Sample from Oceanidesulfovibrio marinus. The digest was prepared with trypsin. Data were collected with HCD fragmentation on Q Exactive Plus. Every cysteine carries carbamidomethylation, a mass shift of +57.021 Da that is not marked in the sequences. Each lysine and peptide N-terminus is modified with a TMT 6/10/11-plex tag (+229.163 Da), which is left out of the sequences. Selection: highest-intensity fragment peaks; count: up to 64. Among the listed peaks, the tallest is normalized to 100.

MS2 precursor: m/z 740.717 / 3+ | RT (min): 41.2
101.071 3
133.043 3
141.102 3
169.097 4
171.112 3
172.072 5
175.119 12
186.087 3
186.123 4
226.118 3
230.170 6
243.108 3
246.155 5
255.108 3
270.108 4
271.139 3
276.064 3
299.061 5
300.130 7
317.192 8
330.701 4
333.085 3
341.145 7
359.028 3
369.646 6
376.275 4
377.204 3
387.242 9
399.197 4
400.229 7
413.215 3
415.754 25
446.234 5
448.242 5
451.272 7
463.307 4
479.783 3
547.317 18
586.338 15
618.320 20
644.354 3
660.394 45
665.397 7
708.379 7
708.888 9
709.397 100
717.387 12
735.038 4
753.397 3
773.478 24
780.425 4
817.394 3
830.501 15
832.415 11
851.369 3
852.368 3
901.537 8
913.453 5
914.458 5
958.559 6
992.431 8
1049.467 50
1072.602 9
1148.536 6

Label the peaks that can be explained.
175.12 -> y1 +R, 246.16 -> y2 +A, 317.19 -> y3 +A, 446.23 -> y4 +E, 618.32 -> y6 +AT, 717.39 -> y7 +V, 832.42 -> y8 +D, 1049.47 -> y10 +GC, 1148.54 -> y11 +V, 448.24 -> b2 +SM, 660.39 -> b4 +VI, 773.48 -> b5 +I, 830.50 -> b6 +G, 901.54 -> b7 +A, 958.56 -> b8 +G, 1072.60 -> b9 +N, 735.04 -> precursor-NH3^3+, 171.11 -> int. IG, 172.07 -> int. GN, 186.09 -> int. GAG, 243.11 -> int. AGN, 271.14 -> int. GNV, 276.06 -> int. CD, 300.13 -> int. GAGN, 333.09 -> int. GCD, 133.04 -> imm(C(cam)), 230.17 -> tag ion

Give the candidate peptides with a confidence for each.
SMVIIGAGNVGCDVATEAAR
Conf.: 99%

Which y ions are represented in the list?
y1, y2, y3, y4, y6, y7, y8, y10 and y11.